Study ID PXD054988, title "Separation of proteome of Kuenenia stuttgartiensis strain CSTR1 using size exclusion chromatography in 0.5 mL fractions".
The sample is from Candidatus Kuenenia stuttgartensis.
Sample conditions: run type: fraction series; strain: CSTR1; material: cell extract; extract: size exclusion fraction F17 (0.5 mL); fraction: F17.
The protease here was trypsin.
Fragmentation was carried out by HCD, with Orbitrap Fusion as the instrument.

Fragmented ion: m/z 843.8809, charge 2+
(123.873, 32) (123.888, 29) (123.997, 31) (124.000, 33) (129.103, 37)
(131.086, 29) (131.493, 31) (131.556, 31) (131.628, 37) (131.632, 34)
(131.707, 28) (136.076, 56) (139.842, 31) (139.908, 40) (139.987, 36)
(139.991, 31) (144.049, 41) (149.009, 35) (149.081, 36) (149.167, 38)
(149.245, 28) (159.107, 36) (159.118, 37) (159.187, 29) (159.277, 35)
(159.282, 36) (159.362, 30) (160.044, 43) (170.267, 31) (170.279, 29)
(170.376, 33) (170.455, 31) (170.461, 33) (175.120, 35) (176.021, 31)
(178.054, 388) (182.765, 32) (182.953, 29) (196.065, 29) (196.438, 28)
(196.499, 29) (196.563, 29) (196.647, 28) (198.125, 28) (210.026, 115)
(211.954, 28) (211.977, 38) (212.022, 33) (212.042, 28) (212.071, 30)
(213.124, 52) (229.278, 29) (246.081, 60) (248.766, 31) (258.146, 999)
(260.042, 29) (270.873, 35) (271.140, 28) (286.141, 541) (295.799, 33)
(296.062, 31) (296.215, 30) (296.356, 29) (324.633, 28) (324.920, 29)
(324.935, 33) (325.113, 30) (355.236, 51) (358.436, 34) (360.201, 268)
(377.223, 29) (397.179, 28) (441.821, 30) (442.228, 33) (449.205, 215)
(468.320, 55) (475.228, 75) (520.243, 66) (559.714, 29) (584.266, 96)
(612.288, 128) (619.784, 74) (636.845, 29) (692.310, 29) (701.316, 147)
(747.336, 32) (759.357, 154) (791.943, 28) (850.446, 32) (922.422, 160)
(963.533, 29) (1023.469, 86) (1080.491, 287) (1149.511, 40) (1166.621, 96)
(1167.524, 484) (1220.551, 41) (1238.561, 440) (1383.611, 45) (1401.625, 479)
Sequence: [Carbamidomethyl]-DIYASGTYFHDGGAR (0.50) / D[Carbamidomethyl]IYASGTYFHDGGAR (0.10) / something unlisted (0.40)
The peaks do not settle the modification site.
Fragment assignments (first sequence):
258.146  a2
286.141  b2
1167.524  y11
1401.625  y13
1238.561  y12
1080.491  y10
360.201  y4
449.205  b3
922.422  y8
759.357  y7
701.316  y13(2+)
612.288  y6
584.266  y11(2+)
1023.469  y9
475.228  y5
619.784  y12(2+)
520.243  b4
136.076  Y immonium
1383.611  y13-H2O
1220.551  y12-H2O
1149.511  y11-H2O
175.120  y1
747.336  b7-H2O
692.310  y13-H2O(2+)